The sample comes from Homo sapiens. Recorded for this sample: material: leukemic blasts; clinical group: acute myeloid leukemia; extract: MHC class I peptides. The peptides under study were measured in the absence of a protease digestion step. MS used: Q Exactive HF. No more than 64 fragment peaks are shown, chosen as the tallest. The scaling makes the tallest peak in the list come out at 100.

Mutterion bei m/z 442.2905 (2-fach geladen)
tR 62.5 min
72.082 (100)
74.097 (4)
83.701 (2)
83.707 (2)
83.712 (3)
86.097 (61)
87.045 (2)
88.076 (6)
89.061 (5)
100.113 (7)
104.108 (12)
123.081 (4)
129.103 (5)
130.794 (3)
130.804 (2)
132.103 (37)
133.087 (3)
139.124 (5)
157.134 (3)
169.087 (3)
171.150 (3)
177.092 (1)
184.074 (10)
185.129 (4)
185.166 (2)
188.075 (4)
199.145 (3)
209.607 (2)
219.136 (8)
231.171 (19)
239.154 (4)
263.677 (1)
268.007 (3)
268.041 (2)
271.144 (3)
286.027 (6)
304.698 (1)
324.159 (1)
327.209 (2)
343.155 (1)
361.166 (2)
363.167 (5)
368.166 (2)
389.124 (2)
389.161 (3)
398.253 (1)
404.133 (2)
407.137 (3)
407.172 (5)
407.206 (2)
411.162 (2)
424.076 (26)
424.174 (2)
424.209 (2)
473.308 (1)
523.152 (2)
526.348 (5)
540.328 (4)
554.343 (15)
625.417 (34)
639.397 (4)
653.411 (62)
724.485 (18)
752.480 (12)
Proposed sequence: LQRGVVVL
Probability: 0.80
Lower-ranked matches: IQRGVVVI - 0.10
The I/L forms fit the peaks equally well.
Peak annotations, assuming the first: immonium V 72.082 | immonium L/I 86.097 | y1 132.103 | internal VV-CO 171.150 | internal VV 199.145 | b4-H2O++ 219.136 | y2 231.171 | b6++ 327.209 | b3 398.253 | a5 526.348 | b5 554.343 | a6 625.417 | b6 653.411 | a7 724.485 | b7 752.480